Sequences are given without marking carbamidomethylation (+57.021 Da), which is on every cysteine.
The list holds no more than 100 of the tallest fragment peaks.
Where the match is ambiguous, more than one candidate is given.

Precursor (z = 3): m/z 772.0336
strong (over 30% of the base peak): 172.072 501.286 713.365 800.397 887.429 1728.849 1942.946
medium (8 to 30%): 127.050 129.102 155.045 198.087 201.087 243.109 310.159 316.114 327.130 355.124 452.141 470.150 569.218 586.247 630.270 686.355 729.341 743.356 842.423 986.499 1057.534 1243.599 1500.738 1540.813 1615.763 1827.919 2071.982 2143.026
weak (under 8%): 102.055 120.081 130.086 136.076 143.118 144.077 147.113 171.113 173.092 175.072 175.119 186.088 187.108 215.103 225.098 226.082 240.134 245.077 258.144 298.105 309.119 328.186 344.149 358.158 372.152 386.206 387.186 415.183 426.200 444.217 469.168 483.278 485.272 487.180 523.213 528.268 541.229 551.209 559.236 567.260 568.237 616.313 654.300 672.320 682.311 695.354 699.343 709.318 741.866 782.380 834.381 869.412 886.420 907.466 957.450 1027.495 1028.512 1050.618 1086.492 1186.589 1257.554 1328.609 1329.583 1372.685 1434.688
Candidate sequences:
  GNAEDVIDEKGEAVSSPDK[Biotin]K [90%]
Mods: biotinylation on K19
Elemental formula: C96H156N26O38S
Precursor error: -0.2 ppm
Cleavages seen: 18 of 19
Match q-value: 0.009
Precursor neutral mass: 2313.079 Da
Residues whose order the peaks leave open: G1-N2
Matched peaks: imm E = 102.055, y1-H2O+ = 129.102, y1-NH3+ = 130.086, int AV-CO = 143.118, a2+ = 144.077, y1+ = 147.113, b2-NH3+ = 155.045, int AV = 171.113, b2+ = 172.072, int AE-CO = 173.092, int SS = 175.072, int NA = 186.088, int VS = 187.108, int AE = 201.087, int DV = 215.103, b3-H2O+ = 225.098, b3-NH3+ = 226.082, int EK-H2O = 240.134, b3+ = 243.109, int ED = 245.077, int EK = 258.144, int AED-H2O = 298.105, int AED = 316.114, int DVI = 328.186, b4-NH3+ = 355.124, b4+ = 372.152, int KGEA = 386.206, int EAVS = 387.186, int AEDV = 415.183, y6++ = 444.217, b5-H2O+ = 469.168, b5-NH3+ = 470.150, y2-H2O+ = 483.278, b5+ = 487.180, y2+ = 501.286, int PDK[Biotin] = 567.260, b6-H2O+ = 568.237, b6-NH3+ = 569.218, b6+ = 586.247, y3+ = 616.313, b7-NH3+ = 682.311, y11++ = 686.355, y4-H2O+ = 695.354, y4+ = 713.365, y12-H2O++ = 741.866, y5-H2O+ = 782.380, y5+ = 800.397, y6-H2O+ = 869.412, y6+ = 887.429, y7+ = 986.499, y17-H2O++ = 1027.495, y8+ = 1057.534, y9+ = 1186.589, y10+ = 1243.599, b12+ = 1257.554, b13+ = 1328.609, y12+ = 1500.738, y13+ = 1615.763, y14+ = 1728.849, y15+ = 1827.919, y16+ = 1942.946, y17+ = 2071.982, y18+ = 2143.026

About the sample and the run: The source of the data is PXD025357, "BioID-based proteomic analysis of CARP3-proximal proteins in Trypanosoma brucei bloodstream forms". The sample was taken from Trypanosoma brucei. Sample conditions: material: cells; time: bloodstream form. The proteins were cleaved with trypsin. Acquisition was done on Q Exactive. Charge deconvolution was applied to those fragments whose charge was readable.